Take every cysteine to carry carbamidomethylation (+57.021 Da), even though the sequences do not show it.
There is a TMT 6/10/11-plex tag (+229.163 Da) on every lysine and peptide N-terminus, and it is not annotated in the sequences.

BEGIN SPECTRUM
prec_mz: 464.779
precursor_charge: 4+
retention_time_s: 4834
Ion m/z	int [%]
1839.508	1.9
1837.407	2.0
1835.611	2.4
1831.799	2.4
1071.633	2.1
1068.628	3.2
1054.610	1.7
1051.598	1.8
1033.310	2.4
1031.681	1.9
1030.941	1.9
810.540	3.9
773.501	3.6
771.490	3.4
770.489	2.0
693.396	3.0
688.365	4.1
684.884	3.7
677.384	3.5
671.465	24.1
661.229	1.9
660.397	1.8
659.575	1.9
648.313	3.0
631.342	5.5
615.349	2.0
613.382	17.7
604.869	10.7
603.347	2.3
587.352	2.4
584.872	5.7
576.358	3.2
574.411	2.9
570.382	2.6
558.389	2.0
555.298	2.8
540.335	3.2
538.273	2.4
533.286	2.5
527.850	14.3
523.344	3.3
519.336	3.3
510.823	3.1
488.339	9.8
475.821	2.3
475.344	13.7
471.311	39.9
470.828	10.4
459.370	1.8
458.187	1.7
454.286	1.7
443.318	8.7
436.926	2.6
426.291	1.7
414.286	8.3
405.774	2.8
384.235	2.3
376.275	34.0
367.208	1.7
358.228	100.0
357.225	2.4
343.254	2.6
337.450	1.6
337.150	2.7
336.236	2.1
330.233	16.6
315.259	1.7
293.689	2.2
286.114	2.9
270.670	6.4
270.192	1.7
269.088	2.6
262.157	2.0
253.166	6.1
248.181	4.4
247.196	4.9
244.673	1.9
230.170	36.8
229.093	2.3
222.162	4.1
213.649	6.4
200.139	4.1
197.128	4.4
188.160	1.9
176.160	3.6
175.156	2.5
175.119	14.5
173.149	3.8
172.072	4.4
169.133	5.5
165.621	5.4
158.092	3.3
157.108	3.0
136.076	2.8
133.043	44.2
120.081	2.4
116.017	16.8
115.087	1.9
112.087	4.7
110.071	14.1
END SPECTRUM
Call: QLCGNNIRPVVK, near certain, 99%
Mods: only the fixed ones | Calculated mass: 1855.0868 Da | Explained intensity: 67% | Backbone bonds with an ion: 11 of 11 | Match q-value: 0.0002 | Protein: Myoferlin (Myof, Q69ZN7) | Protein positions: 210-221 | Species: Mus musculus | Measured neutral mass: 1855.087 Da
Ions assigned: y1 at 376.275, y2 at 475.344, y3 at 574.411, y4 at 671.465, y4^2 at 336.236, y5^2 at 414.286, y6^2 at 470.828, y7^2 at 527.850, y8^2 at 584.872, y9^2 at 613.382, y10^2 at 693.396, b1 at 358.228, b2 at 471.311, b3 at 631.342, b4 at 688.365, y5-NH3 at 810.540, y5-NH3^2 at 405.774, y7-NH3^2 at 519.336, y8-NH3^2 at 576.358, y9-NH3^2 at 604.869, y10-NH3^2 at 684.884, b2-NH3 at 454.286, a1 at 330.233, a2 at 443.318, a3 at 603.347, int PV-CO at 169.133, int GN at 172.072, int PV at 197.128, int NN at 229.093, int IR at 270.192, int GNN at 286.114, int NIR at 384.235, Imm-R-NH3 at 112.087, Imm-C(cam) at 133.043, tag ion at 230.170

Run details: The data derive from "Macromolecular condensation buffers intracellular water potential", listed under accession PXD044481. This one is from Mus musculus. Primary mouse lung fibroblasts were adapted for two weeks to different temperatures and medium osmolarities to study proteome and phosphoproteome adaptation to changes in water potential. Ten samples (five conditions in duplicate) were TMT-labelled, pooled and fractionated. Recorded for this sample: material: primary lung fibroblasts; tmt channels: control, hypoosmotic, hyperosmotic, low temperature, high temperature (duplicates) mixed in one run. The digest was prepared with trypsin. Data were collected with HCD fragmentation on Q Exactive.